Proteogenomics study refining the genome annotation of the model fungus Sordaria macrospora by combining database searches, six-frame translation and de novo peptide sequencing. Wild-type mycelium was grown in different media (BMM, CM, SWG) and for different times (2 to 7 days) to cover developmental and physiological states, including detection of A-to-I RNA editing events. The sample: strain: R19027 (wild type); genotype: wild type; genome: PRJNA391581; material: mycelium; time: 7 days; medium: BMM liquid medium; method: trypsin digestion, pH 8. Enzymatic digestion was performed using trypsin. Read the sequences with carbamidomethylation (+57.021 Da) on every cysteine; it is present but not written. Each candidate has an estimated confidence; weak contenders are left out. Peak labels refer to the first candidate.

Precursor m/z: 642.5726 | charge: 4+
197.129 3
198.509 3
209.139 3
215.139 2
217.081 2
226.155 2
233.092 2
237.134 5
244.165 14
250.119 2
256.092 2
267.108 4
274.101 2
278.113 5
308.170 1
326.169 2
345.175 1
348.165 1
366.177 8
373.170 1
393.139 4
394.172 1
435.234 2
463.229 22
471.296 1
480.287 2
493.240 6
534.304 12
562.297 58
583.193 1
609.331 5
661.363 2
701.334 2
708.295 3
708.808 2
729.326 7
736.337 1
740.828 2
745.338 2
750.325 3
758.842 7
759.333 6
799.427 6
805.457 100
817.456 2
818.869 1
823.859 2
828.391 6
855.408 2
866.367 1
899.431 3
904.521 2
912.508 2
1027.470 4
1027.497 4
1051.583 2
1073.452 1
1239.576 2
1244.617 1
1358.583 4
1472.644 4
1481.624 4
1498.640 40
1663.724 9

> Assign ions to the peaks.
- 244.165: y2+ +PK
- 480.287: y4+ +HV
- 609.331: y5+ +E
- 805.457: y7+ +PV
- 904.521: y8+ +V
- 1051.583: y9+ +F
- 278.113: b2+ +YN
- 393.139: b3+ +D
- 729.326: b6+ +KAH
- 828.391: b7+ +V
- 899.431: b8+ +A
- 1027.497: b9+ +Q
- 1358.583: b12+ +SED
- 708.295: b13++ +G
- 758.842: b14++ +T
- 1663.724: b15+ +F
- 226.155: y2-H2O+
- 1498.640: b14-H2O+
- 750.325: b14-NH3++
- 823.859: b15-NH3++
- 250.119: a2+
- 701.334: a6+
- 197.129: internal VP
- 209.139: internal HV-CO
- 217.081: internal SE
- 237.134: internal HV
- 256.092: internal DGT-H2O
- 267.108: internal EH
- 274.101: internal DGT
- 308.170: internal AHV
- 326.169: internal PVE
- 348.165: internal VEH-H2O
- 366.177: internal VEH
- 463.229: internal PVEH
- 562.297: internal PVEHV

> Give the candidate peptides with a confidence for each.
YNDKAHVAQSEDGTFVPVEHVPK
Probability: 0.90
Could also be: none found

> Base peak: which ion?
The ion at m/z 805.457 is y7+, corresponding to the last 7 residues (PVEHVPK), charge 1+.

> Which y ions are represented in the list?
y2, y4, y5, y7, y8 and y9.

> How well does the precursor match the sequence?
Since the calculated m/z is 642.5686, the error works out to +6.3 ppm.